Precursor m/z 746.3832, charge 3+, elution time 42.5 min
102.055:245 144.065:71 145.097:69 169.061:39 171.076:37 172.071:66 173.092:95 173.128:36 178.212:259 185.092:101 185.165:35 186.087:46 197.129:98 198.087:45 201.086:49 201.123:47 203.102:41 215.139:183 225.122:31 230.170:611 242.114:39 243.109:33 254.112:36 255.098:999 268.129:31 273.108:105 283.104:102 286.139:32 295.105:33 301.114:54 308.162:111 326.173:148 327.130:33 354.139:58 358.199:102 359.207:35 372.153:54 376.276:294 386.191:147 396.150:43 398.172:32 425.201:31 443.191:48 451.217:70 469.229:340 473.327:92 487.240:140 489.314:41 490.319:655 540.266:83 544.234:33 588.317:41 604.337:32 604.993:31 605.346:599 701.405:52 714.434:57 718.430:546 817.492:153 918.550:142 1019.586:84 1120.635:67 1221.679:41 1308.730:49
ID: [+42.0106]-TEITAEGNASTTTTVIDNK[+229.1629] (99%)
PTMs: acetylation on the N-terminus and a TMT 6/10/11-plex tag on K19
Mass error: +0.2 ppm
Bond coverage: 14 of 18
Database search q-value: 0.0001
Peak identities:
m/z 102.055: imm E
m/z 144.065: b1
m/z 145.097: internal-TA-CO
m/z 172.071: internal-GN
m/z 173.092: internal-TA
m/z 173.128: internal-TV-CO
m/z 185.092: internal-TT-H2O
m/z 186.087: internal-NA
m/z 197.129: internal-IT-H2O
m/z 201.086: internal-AE
m/z 201.123: internal-TV
m/z 203.102: internal-TT
m/z 215.139: internal-IT
m/z 230.170: tag ion
m/z 243.109: internal-GNA
m/z 255.098: b2-H2O
m/z 273.108: b2
m/z 283.104: internal-EGN-H2O
m/z 301.114: internal-EGN
m/z 358.199: a3
m/z 372.153: internal-AEGN
m/z 376.276: y1
m/z 386.191: b3
m/z 469.229: b4-H2O
m/z 487.240: b4
m/z 490.319: y2
m/z 540.266: b5-H2O
m/z 588.317: y3-NH3
m/z 605.346: y3
m/z 701.405: y4-NH3
m/z 718.430: y4
m/z 817.492: y5
m/z 918.550: y6
m/z 1019.586: y7
m/z 1120.635: y8
m/z 1221.679: y9
m/z 1308.730: y10

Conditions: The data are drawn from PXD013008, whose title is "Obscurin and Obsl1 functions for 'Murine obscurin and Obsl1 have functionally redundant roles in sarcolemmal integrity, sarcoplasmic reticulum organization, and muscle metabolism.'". The analysed material came from Mus musculus. Conditions of this sample: run type: fraction series; material: tibialis anterior muscle. The digest was prepared with trypsin. Spectra from LTQ Orbitrap Elite, fragmentation method HCD.